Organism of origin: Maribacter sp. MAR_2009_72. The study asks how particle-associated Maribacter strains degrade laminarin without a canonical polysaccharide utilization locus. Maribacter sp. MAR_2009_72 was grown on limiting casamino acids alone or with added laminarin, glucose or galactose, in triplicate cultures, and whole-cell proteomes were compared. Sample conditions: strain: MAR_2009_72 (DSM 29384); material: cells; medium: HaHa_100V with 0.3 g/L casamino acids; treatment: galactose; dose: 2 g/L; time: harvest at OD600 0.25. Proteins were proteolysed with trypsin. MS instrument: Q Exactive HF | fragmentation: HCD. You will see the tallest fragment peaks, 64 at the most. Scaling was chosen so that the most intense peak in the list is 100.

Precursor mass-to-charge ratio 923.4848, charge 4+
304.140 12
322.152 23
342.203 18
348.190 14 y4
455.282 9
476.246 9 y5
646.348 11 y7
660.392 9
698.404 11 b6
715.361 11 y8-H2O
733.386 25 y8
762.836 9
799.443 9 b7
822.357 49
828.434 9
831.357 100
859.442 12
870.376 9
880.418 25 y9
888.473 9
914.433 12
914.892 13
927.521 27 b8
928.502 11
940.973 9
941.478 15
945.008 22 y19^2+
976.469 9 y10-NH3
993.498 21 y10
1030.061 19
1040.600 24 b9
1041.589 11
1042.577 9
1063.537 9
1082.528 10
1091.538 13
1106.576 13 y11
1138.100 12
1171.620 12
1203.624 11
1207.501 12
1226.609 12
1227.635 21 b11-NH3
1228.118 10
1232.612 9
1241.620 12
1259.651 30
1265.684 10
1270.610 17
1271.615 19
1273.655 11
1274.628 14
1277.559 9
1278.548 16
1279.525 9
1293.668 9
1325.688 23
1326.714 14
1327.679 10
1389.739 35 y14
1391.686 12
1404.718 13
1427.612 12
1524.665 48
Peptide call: IVKDELTQLM(+15.99)GGESEGVNLSGKPSVILM(+15.99)SGLQGSGK
Chance of being right: 90%
Mods: oxidation on M10 and oxidation on M28
Calculated mass: 3689.8856 Da
Precursor error: +6.6 ppm
Matched intensity: 27%
Bond coverage: 13 of 35
From protein: Signal recognition particle protein (ffh, A0ABY0UQI5)
Protein positions: 77-112
Precursor neutral mass: 3689.910 Da
Order not shown by the fragments: I1-L6, M10-V17, N18-K22, P23-V25, G30-L31, G33-K36